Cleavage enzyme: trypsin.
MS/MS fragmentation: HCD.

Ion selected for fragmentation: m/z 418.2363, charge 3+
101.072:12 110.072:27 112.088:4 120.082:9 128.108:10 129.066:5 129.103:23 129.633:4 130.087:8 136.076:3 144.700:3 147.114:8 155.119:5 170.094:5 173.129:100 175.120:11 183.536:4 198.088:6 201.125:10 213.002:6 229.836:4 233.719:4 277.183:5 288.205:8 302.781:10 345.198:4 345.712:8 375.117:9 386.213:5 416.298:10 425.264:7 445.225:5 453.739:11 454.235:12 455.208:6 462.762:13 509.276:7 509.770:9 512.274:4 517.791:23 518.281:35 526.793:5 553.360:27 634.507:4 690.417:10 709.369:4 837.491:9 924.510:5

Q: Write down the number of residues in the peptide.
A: 10 residues.

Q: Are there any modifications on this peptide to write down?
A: None.

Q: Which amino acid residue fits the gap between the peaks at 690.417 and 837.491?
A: It works out to 147.074, which fits phenylalanine (F) (residue mass 147.068).

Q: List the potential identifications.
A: TVQSFHHLRK
Probability correct: 99%
Close rivals: none in contention

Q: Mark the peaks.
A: 147.114: y1+, 416.298: y3+, 553.360: y4+, 277.183: y4++, 690.417: y5+, 345.712: y5++, 837.491: y6+, 924.510: y7+, 462.762: y7++, 526.793: y8++, 201.125: b2+, 129.103: y1-H2O+, 130.087: y1-NH3+, 517.791: y8-H2O++, 518.281: y8-NH3++, 173.129: a2+, 101.072: imm Q, 110.072: imm H, 112.088: imm R-NH3, 120.082: imm F

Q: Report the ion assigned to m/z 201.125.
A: Ion: b2+. m/z: 201.125. Corresponds to the first 2 residues (TV), charge 1+.

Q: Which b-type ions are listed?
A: b2.

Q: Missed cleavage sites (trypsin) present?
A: Yes, 1: after R9.

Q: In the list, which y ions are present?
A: y1, y3, y4, y5, y6, y7 and y8.